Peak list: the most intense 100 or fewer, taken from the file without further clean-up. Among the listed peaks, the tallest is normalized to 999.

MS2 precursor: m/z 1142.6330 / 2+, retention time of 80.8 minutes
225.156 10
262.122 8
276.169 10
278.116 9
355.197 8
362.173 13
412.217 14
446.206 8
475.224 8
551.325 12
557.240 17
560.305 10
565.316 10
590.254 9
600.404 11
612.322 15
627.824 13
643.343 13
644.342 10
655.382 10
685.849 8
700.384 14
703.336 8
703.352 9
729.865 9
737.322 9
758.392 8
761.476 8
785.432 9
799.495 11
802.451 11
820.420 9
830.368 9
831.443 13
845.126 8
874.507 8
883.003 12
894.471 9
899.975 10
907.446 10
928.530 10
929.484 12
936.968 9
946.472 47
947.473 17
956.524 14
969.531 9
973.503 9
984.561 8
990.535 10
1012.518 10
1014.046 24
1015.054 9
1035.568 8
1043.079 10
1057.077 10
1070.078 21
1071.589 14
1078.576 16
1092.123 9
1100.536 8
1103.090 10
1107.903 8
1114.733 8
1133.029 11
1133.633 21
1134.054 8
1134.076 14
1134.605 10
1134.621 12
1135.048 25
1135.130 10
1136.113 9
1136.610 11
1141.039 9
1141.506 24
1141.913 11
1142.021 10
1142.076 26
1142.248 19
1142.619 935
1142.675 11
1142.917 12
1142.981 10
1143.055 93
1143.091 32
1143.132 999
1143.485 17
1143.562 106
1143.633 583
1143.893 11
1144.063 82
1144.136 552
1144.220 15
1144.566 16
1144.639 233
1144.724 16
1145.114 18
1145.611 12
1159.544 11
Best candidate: KSVDC(+57.02)LKDPEVVSNILNILK - very high, 98%
PTMs: carbamidomethylation on C5
Formula: C100H174N26O32S
Theoretical neutral mass: 2283.2508 Da
Precursor mass error: +0.3 ppm
Cleavages seen: 7 of 19
Measured neutral mass: 2283.251 Da
Stretches of unproven order: S2-C5, P9-V12, S13-I15, L16-K20
Peak labels: 412.217 b4-H2O, 590.254 b5, 600.404 y5, 685.849 b12++, 703.352 b6, 831.443 b7, 946.472 b8, 947.473 b8 M+1, 1070.078 y19-NH3++, 1078.576 y19++, 1133.633 prec-H2O++

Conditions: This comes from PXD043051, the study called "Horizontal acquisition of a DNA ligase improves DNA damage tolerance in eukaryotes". The sample under study is from Adineta vaga. Sample conditions: material: whole animal soluble protein extract. Enzyme used for proteolysis: trypsin. Tandem mass spectra were obtained on timsTOF Pro.